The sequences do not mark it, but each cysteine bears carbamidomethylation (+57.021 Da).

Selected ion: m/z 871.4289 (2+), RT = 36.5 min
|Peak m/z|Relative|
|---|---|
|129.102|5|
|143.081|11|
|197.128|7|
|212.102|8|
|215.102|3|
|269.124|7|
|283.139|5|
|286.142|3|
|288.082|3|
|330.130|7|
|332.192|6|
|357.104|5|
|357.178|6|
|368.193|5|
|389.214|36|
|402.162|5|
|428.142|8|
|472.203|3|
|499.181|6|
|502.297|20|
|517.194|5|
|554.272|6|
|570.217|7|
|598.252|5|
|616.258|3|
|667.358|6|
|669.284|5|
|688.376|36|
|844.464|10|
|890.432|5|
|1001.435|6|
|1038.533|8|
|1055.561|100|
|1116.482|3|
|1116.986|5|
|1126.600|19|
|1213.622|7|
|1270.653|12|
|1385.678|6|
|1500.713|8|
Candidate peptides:
* AAVDDGSAPNGVWIGGQK (confident)
Modified residues: none
Chemical formula: C75H116N22O26
Calculated mass: 1740.8431 Da
Precursor mass error: +0.1 ppm
Matched intensity: 84%
Cleavages seen: 12 of 17
Protein: Profilin (TGGT1_293690, S7UIQ6)
Location: 77-94
Order not shown by the fragments: P9-N10, G11-V12, G16-K18
Explained peaks:
1055.561	y10
389.214	y4
688.376	y6
502.297	y5
1126.600	y11
1270.653	y13
143.081	b2
844.464	y8
1500.713	y15
1038.533	y10-NH3
212.102	int. PN
1213.622	y12
269.124	int. PNG
330.130	int. VDD
1385.678	y14
332.192	y3
667.358	int. PNGVWI
357.178	b4
554.272	int. PNGVW
669.284	b8-H2O
283.139	int. APN
129.102	y1-H2O
368.193	int. PNGV
215.102	int. VD
616.258	b7
472.203	b5
288.082	int. DDG
286.142	int. AVD

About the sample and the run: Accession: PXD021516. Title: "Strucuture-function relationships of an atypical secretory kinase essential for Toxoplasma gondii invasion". Organism: Toxoplasma gondii GT1. The proteins had been digested by trypsin. The data come from Q Exactive Plus.